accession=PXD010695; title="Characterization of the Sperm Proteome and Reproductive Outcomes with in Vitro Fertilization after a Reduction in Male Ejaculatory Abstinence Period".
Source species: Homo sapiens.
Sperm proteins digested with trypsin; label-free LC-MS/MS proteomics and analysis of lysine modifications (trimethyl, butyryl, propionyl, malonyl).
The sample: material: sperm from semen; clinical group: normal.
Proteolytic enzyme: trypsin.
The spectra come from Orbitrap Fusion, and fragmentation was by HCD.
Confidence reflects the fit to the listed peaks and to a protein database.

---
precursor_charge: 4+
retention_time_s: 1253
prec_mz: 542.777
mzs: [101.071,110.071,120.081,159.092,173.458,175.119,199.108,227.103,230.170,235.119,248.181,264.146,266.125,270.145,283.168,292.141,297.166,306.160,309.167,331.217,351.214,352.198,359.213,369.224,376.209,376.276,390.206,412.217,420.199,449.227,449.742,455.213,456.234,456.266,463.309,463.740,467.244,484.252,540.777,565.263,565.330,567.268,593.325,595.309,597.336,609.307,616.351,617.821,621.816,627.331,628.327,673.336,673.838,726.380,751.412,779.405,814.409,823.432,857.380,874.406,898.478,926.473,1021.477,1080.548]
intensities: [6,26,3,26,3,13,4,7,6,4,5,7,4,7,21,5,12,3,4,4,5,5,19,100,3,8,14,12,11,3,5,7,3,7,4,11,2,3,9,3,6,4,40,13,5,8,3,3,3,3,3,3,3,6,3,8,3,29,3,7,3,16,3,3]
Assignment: [TMT6plex]-EPHWFPGHQPELDPPR
Probability correct: 99%
Not ruled out: none
Explained intensity: 79%
Source protein: Cilia- and flagella-associated protein 68 (CFAP68, Q9H5F2)
Position in protein: 119-134
Order taken from the database: P6-G7
Peak annotations: 101.071 is Imm-Q; 110.071 is Imm-H; 120.081 is Imm-F; 159.092 is Imm-W; 175.119 is y1; 199.108 is int PE-CO; 227.103 is int PE; 230.170 is whole tag; 235.119 is int PH; 266.125 is int HQ; 292.141 is int PGH; 297.166 is b3++; 331.217 is a1; 351.214 is y3-H2O; 352.198 is y3-NH3; 359.213 is b1; 369.224 is y3; 390.206 is b4++; 412.217 is y7++; 420.199 is int PGHQ; 449.227 is b9+++; 455.213 is int PELD; 456.266 is b2; 463.740 is b5++; 467.244 is y8-H2O++; 484.252 is y4; 540.777 is b7++; 565.330 is a3; 593.325 is b3; 597.336 is y5; 609.307 is b8++; 621.816 is y11++; 673.336 is b9++; 673.838 is b9++ 13C; 726.380 is y6; 751.412 is a4; 779.405 is b4; 823.432 is y7; 898.478 is a5; 926.473 is b5; 1080.548 is b7